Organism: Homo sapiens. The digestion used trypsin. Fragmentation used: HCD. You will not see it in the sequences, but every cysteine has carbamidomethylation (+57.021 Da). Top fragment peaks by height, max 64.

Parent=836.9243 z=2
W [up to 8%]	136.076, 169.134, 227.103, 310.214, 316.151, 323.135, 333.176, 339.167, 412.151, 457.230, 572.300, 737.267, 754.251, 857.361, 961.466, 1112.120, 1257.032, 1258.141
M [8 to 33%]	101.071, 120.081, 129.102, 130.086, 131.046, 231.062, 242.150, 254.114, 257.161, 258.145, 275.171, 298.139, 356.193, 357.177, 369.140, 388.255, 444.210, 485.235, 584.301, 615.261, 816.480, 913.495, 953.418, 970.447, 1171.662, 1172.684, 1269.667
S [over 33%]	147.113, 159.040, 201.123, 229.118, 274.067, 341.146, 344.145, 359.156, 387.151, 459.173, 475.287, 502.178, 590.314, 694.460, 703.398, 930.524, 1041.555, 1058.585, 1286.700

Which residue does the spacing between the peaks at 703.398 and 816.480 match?
The step is 113.082; leucine or isoleucine (L/I) has residue mass 113.084 and matches it.

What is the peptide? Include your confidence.
- (+43.01)-DDIDLQNLIDSLQK (99%)

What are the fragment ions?
147.113 y1 | 275.171 y2 | 388.255 y3 | 475.287 y4 | 590.314 y5 | 703.398 y6 | 816.480 y7 | 930.524 y8 | 1058.585 y9 | 1171.662 y10 | 1286.700 y11 | 159.040 b1 | 274.067 b2 | 387.151 b3 | 502.178 b4 | 615.261 b5 | 857.361 b7 | 970.447 b8 | 129.102 y1-H2O | 130.086 y1-NH3 | 257.161 y2-H2O | 258.145 y2-NH3 | 572.300 y5-H2O | 913.495 y8-NH3 | 1041.555 y9-NH3 | 1269.667 y11-NH3 | 369.140 b3-H2O | 953.418 b8-NH3 | 131.046 a1 | 359.156 a3 | 201.123 int SL | 229.118 int DI | 242.150 int LQ | 298.139 int IDS-H2O | 316.151 int IDS | 344.145 int DID | 356.193 int LQN | 357.177 int DLQ | 444.210 int DSLQ | 457.230 int DIDL | 101.071 Imm-Q